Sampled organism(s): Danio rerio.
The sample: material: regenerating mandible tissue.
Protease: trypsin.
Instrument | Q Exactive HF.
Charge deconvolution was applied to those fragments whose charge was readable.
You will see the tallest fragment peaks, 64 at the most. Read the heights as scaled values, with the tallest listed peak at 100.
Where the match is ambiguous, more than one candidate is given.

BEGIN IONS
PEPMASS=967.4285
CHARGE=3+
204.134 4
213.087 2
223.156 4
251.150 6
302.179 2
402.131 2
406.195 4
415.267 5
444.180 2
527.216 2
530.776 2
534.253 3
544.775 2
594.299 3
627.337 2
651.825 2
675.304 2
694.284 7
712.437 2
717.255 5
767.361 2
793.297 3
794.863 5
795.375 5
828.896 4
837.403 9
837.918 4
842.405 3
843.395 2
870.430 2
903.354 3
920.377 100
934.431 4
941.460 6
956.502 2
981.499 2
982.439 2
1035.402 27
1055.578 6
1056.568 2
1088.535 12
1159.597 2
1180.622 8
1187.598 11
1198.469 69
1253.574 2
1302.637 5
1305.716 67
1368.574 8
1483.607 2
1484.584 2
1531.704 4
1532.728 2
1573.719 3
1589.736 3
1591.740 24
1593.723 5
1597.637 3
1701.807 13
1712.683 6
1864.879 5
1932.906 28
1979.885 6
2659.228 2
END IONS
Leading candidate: KTGKPDENAFVDNDGIYDPEC(cam)ESDGK
P(correct): 90%
Chemical formula: C121H182N32O49S | Calculated monoisotopic mass: 2899.2454 Da | Mass error: +6.3 ppm | Explained intensity: 20% | Bond coverage: 15 of 25 | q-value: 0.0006 | Source protein: Epithelial cell adhesion molecule (epcam, A0AC58H463) | Location: 75-100 | Taxon: Danio rerio | Observed mass: 2899.264 Da
Explained peaks:
y2	204.134
y4	406.195
b4	415.267
b10 2+	544.775
b11 2+	594.299
b6	627.337
b12 2+	651.825
b15 2+	794.863
b16-H2O 2+	842.405
b8	870.430
y8-H2O	903.354
b9	941.460
b10	1088.535
b11	1187.598
b12	1302.637
b25-H2O 2+	1368.574
y13	1484.584
b14	1531.704
b16	1701.807
b17	1864.879
b18	1979.885